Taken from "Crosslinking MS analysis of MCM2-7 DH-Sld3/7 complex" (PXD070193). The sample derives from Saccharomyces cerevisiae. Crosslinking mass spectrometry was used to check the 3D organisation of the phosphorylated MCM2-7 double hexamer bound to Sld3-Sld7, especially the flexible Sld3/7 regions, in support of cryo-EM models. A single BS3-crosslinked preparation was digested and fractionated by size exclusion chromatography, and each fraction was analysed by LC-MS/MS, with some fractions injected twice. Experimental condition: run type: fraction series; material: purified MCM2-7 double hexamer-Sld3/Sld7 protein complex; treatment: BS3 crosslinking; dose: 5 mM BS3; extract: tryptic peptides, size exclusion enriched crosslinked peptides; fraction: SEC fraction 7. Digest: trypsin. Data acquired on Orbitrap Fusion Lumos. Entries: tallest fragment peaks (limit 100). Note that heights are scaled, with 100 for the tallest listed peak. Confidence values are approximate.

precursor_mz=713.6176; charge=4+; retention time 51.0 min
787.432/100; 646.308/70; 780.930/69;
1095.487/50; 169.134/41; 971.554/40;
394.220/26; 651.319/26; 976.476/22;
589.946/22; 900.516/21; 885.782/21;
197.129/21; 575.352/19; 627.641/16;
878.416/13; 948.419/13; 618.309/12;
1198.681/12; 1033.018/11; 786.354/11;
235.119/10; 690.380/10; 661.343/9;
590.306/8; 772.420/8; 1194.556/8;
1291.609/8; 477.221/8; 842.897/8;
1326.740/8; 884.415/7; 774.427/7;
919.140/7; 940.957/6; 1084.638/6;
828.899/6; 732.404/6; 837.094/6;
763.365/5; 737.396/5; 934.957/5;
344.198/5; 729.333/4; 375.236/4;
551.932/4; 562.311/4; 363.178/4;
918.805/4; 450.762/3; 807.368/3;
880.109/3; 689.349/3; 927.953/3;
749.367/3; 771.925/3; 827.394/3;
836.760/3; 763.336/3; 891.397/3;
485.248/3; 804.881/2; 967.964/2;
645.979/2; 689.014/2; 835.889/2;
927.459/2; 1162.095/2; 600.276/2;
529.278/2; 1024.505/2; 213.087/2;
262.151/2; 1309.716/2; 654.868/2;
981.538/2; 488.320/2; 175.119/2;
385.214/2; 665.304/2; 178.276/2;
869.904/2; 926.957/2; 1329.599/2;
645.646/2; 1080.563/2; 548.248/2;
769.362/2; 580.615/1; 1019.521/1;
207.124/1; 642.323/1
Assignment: PVFGQYDVNRDPHQNIALPDSLLSR [near certain]
Modifications: none
Molecular formula: C126H195N37O39
Theoretical neutral mass: 2850.4413 Da
Mass error: +0.0 ppm
Intensity explained: 79%
Cleavages seen: 20 of 24
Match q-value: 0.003
Source protein: DNA replication licensing factor MCM3 (MCM3, P24279)
Protein's organism: Saccharomyces cerevisiae
Measured neutral mass: 2850.441 Da
Matched peaks: [(175.119, "y1"), (262.151, "y2"), (375.236, "y3"), (488.320, "y4"), (575.352, "y5"), (690.380, "y6"), (787.432, "y7"), (394.220, "y7++"), (900.516, "y8"), (450.762, "y8++"), (971.554, "y9"), (1084.638, "y10"), (1198.681, "y11"), (1326.740, "y12"), (732.404, "y13++"), (780.930, "y14++"), (1080.563, "y19++"), (1162.095, "y20++"), (836.760, "y22+++"), (885.782, "y23+++"), (918.805, "y24+++"), (197.129, "b2"), (344.198, "b3"), (529.278, "b5"), (807.368, "b7"), (1291.609, "b11"), (646.308, "b11++"), (763.365, "b13++"), (827.394, "b14++"), (551.932, "b14+++"), (884.415, "b15++"), (589.946, "b15+++"), (940.957, "b16++"), (627.641, "b16+++"), (976.476, "b17++"), (651.319, "b17+++"), (1033.018, "b18++"), (689.014, "b18+++"), (385.214, "y7-H2O++"), (1309.716, "y12-NH3"), (654.868, "y12-H2O++"), (771.925, "y14-H2O++"), (772.420, "y14-NH3++"), (967.964, "b17-NH3++"), (1024.505, "b18-NH3++"), (169.134, "a2"), (207.124, "int PH-CO"), (213.087, "int DP"), (235.119, "int PH"), (363.178, "int PHQ"), (477.221, "int PHQN"), (485.248, "int DVNR"), (590.306, "int PHQNI"), (661.343, "int PHQNIA"), (689.349, "b18+++ iso1"), (837.094, "y22+++ iso1"), (919.140, "y24+++ iso1")]